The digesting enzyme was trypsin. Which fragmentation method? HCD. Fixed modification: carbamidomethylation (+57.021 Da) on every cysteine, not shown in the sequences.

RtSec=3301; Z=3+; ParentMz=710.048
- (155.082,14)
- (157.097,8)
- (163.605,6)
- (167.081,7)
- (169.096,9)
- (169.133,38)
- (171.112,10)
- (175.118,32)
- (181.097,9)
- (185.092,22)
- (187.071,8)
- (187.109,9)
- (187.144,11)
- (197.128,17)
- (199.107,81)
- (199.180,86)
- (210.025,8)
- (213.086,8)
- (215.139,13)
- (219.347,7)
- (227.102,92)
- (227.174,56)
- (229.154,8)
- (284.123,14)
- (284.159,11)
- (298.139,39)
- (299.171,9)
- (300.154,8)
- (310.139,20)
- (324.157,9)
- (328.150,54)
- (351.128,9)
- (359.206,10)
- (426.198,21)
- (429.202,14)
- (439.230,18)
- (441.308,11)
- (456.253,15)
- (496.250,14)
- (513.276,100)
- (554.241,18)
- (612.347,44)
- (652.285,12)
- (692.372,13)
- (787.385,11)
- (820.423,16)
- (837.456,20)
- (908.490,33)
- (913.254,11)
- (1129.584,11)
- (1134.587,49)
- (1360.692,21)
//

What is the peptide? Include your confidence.
LIITPETPEPEAQPVGPPSR
Estimated probability: 99%

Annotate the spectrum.
internal-GP at 155.082, internal-VG at 157.097, internal-PS-H2O at 167.081, internal-PV-CO at 169.133, internal-TP-CO at 171.112, y1 at 175.118, internal-TP-H2O at 181.097, internal-PS at 185.092, internal-IT-CO at 187.144, internal-PV at 197.128, internal-TP at 199.107, a2 at 199.180, internal-IT at 215.139, internal-PE at 227.102, b2 at 227.174, internal-PEA at 298.139, internal-TPE-H2O at 310.139, internal-PEP at 324.157, internal-TPE at 328.150, y3 at 359.206, internal-PEAQ at 426.198, y4-NH3 at 439.230, b4 at 441.308, y4 at 456.253, y5-NH3 at 496.250, y5 at 513.276, internal-PETPE at 554.241, y6 at 612.347, y7-NH3 at 692.372, y15-NH3 2+ at 787.385, y8-NH3 at 820.423, y8 at 837.456, y9 at 908.490, y11 at 1134.587, y13 at 1360.692

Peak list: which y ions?
y1, y3, y4, y5, y6, y8, y9, y11 and y13.

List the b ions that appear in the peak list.
b2 and b4.

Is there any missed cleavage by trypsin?
None present.